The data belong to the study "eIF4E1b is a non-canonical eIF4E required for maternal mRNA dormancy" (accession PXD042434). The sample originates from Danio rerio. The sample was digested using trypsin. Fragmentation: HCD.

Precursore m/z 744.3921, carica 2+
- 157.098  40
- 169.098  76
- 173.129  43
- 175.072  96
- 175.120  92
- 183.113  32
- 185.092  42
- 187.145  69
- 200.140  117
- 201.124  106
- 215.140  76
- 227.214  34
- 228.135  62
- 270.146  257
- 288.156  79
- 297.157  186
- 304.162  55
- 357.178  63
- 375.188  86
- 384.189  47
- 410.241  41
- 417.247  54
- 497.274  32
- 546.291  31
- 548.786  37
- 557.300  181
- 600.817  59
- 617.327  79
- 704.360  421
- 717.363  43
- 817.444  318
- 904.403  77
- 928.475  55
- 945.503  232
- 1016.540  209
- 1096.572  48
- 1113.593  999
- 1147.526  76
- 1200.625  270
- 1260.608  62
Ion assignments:
175.120 y(1) +R
304.162 y(2) +E
417.247 y(3) +L
546.291 y(4) +E
617.327 y(5) +A
704.360 y(6) +S
817.444 y(7) +I
945.503 y(8) +Q
1016.540 y(9) +A
1113.593 y(10) +P
557.300 y(10)++
1200.625 y(11) +S
600.817 y(11)++
175.072 b(2) +SS
288.156 b(3) +L
375.188 b(4) +S
928.475 y(8)-NH3
1096.572 y(10)-NH3
548.786 y(10)-NH3++
270.146 b(3)-H2O
357.178 b(4)-H2O
157.098 internal SP-CO
169.098 internal PA
173.129 internal SL-CO
183.113 internal SL-H2O
185.092 internal SP
201.124 internal SL
297.157 internal PAQ
384.189 internal SPAQ
410.241 internal PAQI
497.274 internal PAQIS
Match: SSLSPAQISAELER (0.99)
PTMs: none
Error: +4.6 ppm
Intensity explained: 88%
Source protein: Eukaryotic translation initiation factor 4 gamma 1-like isoform X1 (eif4g1b, A0AC58HE06)
Location: 1530-1543
Neutral mass: 1486.770 Da
Residues the ladder does not order: none